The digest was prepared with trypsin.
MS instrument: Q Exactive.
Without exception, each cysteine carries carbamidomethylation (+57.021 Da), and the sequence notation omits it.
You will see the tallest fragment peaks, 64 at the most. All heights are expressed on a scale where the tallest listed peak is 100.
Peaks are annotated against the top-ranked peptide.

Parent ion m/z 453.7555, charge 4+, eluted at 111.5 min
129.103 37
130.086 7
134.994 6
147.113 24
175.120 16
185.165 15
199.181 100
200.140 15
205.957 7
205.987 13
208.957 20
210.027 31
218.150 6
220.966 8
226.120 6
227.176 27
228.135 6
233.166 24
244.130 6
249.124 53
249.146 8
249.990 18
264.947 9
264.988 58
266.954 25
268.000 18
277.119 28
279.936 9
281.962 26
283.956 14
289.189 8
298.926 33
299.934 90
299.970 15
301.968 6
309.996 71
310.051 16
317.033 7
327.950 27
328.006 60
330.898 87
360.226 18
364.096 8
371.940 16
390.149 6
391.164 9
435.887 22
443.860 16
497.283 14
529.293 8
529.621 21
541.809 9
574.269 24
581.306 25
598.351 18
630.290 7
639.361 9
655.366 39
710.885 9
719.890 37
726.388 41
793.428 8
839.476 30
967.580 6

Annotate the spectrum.
129.103 (y1-H2O) | 130.086 (y1-NH3) | 147.113 (y1) | 199.181 (a2) | 200.140 (y2-H2O) | 218.150 (y2) | 227.176 (b2) | 249.146 (y5++) | 289.189 (y3) | 360.226 (y4) | 391.164 (internal-FEN) | 497.283 (y5) | 529.293 (y15+++) | 541.809 (y11++) | 598.351 (y12++) | 639.361 (y7) | 655.366 (y13++) | 710.885 (y14-H2O++) | 719.890 (y14++) | 726.388 (y8) | 793.428 (y15++) | 839.476 (y9) | 967.580 (y10)

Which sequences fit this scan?
LLFENLDKLSAAHAAAK
How sure: 0.99

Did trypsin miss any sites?
Cleavage did not occur after K8; the total is 1.

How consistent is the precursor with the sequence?
The calculated m/z is 453.7558, so the error is -0.7 ppm.

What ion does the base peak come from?
m/z 199.181 represents a2, namely the first 2 residues (LL), charge 1+, minus CO.